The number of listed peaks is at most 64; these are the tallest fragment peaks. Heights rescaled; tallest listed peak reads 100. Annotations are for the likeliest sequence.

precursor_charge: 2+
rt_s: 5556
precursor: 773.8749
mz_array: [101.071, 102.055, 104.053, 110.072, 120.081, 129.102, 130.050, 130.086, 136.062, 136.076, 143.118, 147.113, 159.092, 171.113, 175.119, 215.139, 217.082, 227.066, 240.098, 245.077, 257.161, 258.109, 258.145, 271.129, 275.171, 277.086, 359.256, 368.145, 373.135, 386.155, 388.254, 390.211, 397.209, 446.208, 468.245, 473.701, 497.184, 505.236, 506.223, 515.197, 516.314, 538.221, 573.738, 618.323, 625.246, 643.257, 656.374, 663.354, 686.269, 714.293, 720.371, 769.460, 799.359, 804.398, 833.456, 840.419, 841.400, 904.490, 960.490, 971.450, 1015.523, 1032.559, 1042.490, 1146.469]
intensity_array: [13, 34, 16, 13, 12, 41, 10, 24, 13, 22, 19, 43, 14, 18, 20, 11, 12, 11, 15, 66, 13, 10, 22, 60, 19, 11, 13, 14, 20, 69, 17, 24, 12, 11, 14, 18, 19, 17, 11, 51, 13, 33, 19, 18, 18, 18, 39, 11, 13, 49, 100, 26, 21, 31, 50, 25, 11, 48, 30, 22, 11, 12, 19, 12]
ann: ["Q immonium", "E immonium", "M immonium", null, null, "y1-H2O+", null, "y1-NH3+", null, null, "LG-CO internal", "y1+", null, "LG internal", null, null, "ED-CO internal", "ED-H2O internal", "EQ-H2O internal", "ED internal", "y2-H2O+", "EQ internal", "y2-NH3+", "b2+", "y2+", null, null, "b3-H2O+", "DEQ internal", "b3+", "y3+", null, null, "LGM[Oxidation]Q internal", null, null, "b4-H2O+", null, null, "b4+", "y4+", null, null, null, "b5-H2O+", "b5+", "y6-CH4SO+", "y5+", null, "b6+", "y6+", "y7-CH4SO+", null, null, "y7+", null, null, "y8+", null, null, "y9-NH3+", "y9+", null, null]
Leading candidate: [Formyl]-IEDEQALGM[Oxidation]QLQK
Probability: 0.90
PTMs: formylation on the N-terminus and oxidation on M9
Molecular formula: C64H107N17O25S
Explained intensity: 68%
Backbone bonds with an ion: 11 of 12
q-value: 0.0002
Precursor neutral mass: 1545.735 Da
Order not fixed by the main ion series: I1-E2

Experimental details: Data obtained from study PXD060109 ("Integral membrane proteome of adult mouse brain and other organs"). The sample derives from Mus musculus. Recorded for this sample: genotype: wild type; material: skeletal muscle; extract: integral membrane fraction (carbonate-extracted); time: adult. Protease for the digest: trypsin.